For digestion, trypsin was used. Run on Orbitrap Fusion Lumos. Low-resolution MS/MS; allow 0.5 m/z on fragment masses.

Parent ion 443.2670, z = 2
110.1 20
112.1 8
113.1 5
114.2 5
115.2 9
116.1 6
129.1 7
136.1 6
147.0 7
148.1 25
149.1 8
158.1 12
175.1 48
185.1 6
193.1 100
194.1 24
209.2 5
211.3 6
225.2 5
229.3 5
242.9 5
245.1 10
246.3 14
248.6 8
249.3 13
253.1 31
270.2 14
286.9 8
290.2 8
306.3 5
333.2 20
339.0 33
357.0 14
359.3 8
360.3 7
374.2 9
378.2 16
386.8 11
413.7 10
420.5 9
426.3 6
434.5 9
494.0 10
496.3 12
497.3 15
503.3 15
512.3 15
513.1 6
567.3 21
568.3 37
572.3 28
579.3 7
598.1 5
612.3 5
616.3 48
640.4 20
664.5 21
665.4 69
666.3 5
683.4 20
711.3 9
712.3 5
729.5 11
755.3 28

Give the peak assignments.
| m/z | ion |
|---|---|
| 158.1 | y1-NH3+ |
| 175.1 | y1+ |
| 246.3 | y2+ |
| 253.1 | b2-NH3+ |
| 270.2 | b2+ |
| 374.2 | y3+ |
| 386.8 | y6++ |
| 434.5 | prec-H2O++ |
| 503.3 | y4+ |
| 512.3 | b4+ |
| 513.1 | b4+ iso1 |
| 616.3 | y5+ |
| 640.4 | b5+ |
| 683.4 | a6+ |
| 711.3 | b6+ |
| 712.3 | b6+ iso1 |

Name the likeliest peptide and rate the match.
#1 IRLEQAR (99%)

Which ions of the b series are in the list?
b2, b4, b5 and b6.

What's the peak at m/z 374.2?
m/z 374.2 is due to y3+, that is, the last 3 residues (QAR), charge 1+.

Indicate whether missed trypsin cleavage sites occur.
Cleavage was missed after R2, for a total of 1.

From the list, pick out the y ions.
y1, y2, y3, y4, y5 and y6.